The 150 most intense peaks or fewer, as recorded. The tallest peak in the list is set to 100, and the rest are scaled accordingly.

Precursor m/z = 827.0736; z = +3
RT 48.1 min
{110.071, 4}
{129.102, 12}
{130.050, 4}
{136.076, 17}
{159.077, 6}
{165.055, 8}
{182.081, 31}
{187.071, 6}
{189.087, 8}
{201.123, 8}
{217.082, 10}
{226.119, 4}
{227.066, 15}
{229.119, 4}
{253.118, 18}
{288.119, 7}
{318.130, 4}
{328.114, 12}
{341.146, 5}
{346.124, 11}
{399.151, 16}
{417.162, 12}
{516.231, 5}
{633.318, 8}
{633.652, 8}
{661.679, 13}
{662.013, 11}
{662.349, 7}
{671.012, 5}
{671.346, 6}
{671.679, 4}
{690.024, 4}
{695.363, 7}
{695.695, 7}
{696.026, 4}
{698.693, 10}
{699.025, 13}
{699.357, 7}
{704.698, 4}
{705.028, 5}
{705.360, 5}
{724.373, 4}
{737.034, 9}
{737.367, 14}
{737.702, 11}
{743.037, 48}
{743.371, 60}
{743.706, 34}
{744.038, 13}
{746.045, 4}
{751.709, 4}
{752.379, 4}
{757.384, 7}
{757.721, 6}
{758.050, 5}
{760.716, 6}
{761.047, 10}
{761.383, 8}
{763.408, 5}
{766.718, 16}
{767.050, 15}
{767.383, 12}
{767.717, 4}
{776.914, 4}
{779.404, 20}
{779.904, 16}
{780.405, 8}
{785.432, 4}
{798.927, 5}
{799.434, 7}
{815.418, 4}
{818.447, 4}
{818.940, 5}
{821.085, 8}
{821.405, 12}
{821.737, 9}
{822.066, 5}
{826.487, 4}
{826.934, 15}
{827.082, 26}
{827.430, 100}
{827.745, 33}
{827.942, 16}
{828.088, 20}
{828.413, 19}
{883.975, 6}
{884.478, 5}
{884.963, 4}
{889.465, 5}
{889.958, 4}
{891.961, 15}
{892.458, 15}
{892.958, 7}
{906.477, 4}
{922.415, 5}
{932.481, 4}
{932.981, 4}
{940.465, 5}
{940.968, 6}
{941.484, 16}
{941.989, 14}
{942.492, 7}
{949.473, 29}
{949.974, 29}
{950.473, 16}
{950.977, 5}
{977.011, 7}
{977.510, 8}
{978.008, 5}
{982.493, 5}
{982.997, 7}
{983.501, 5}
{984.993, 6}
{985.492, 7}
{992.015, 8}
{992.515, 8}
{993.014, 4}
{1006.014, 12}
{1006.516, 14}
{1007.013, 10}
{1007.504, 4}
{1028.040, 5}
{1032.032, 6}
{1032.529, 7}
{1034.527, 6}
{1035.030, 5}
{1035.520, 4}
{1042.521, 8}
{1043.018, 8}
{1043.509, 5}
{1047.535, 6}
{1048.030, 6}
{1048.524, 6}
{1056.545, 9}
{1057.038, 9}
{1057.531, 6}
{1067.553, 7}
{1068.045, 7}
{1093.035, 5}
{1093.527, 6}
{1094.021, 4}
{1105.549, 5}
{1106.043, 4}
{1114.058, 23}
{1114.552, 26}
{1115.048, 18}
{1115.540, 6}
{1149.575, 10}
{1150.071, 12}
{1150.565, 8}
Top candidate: (ac)-SDTAVADTRRLNSKPQDLTDAY (confidence 99%)
Modified residues: acetylation on the N-terminus | Formula: C103H167N31O40 | Theoretical neutral mass: 2478.1987 Da | Precursor error: +0.1 ppm | Share of listed intensity explained: 41% | Cleavages seen: 12 of 21 | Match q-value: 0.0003 | Organism: Homo sapiens | Residues whose order the peaks leave open: D2-T3, A6-D7, T8-K14, P15-Q16
Fragment ions: y1+ = 182.081, b17++ isotope = 949.974, b17++ = 949.473, b20++ isotope = 1114.552, b20++ = 1114.058, b14++ = 779.404, y2+ = 253.118, b20++ 2nd isotope = 1115.048, imm. Y = 136.076, b14++ isotope = 779.904, b17++ 2nd isotope = 950.473, b4-H2O+ = 399.151, b16++ = 891.961, b2-H2O+ = 227.066, b16++ isotope = 892.458, b18++ isotope = 1006.516, b21++ isotope = 1150.071, parent-NH3+++ = 821.405, b3-H2O+ = 328.114, b18++ = 1006.014, b4+ = 417.162, b3+ = 346.124, b21++ = 1149.575, b18++ 2nd isotope = 1007.013, a2+ = 217.082, b19++ isotope = 1057.038, b19++ = 1056.545, parent-NH3+++ isotope = 821.737, b21++ 2nd isotope = 1150.565, b14++ 2nd isotope = 780.405, int(DL-CO) = 201.123, int(DTA) = 288.119, y19++ = 1067.553, y17++ isotope = 982.997, y18++ isotope = 1032.529, b16++ 2nd isotope = 892.958, b19++ 2nd isotope = 1057.531, b19-H2O++ 2nd isotope = 1048.524, b19-H2O++ = 1047.535, b19-H2O++ isotope = 1048.030, b20++ 3rd isotope = 1115.540, int(AD) = 187.071, int(AD-CO) = 159.077, b17-NH3++ = 940.968, y18++ = 1032.032, y17++ 2nd isotope = 983.501, int(PQD) = 341.146, b5+ = 516.231, y15++ = 889.465, y17++ = 982.493, b17++ 3rd isotope = 950.977, parent-NH3+++ 2nd isotope = 822.066, y8+ = 922.415, b17-H2O++ = 940.465, b20-NH3++ = 1105.549, b1+ = 130.050, a3+ = 318.130, int(DL) = 229.119, int(PQ) = 226.119, b20-NH3++ isotope = 1106.043

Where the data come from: Species in the dataset: Escherichia coli and Homo sapiens. Recorded for this sample: strain: A549; material: cells. The peptides were measured without protease digestion. Setup: Orbitrap Exploris 480, HCD.